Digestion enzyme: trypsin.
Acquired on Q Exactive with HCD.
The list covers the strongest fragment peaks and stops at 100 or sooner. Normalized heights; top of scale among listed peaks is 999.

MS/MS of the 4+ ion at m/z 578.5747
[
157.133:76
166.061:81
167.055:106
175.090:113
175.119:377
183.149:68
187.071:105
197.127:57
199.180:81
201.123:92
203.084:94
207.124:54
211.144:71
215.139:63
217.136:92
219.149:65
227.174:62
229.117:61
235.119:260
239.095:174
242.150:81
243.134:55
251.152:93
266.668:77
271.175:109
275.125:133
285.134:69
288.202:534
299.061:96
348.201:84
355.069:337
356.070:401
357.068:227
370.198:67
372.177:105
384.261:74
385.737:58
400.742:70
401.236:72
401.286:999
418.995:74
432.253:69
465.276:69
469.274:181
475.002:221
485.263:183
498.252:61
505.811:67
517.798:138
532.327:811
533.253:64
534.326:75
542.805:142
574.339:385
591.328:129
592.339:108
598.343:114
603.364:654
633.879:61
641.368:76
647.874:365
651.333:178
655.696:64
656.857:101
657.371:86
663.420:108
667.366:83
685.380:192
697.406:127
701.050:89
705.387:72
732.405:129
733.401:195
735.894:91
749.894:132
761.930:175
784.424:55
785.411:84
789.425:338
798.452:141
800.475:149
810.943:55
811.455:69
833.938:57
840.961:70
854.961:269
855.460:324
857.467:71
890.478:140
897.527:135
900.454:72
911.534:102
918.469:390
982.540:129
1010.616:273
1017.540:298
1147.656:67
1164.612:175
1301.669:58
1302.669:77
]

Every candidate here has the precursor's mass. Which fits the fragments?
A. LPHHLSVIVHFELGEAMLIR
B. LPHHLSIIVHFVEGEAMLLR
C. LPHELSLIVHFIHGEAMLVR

B
b and y ions with a match: 23 for A, 35 for B and 6 for C.

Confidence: 99%
Fragment ions:
175.090 internal AM-28
175.119 y1
183.149 a2
187.071 internal EG
199.180 internal II-28
201.123 internal LS
203.084 internal AM
207.124 internal PH-28
211.144 b2
227.174 internal II
229.117 internal VE
235.119 internal PH
243.134 b4(2+)
251.152 internal HL
266.668 y4(2+)
271.175 y2-17
275.125 internal HH
285.134 internal HF
288.202 y2
348.201 b3
372.177 internal PHH
384.261 y3-17
401.286 y3
432.253 b11(3+)
465.276 b12(3+)
485.263 b4
505.811 b9(2+)
532.327 y4
574.339 b10(2+)
598.343 b5
603.364 y5
647.874 b11(2+)
651.333 y11(2+)
667.366 b6-18
685.380 b6
697.406 b12(2+)
701.050 y18(3+)
732.405 y6
733.401 y19(3+)
761.930 b13(2+)
789.425 y7
798.452 b7
854.961 b15(2+)
855.460 b15(2+)+i
857.467 y15(2+)
890.478 b16(2+)
900.454 y8-18
911.534 b8
918.469 y8
982.540 y17(2+)
1010.616 b9
1017.540 y9
1164.612 y10
1301.669 y11
1302.669 y11+i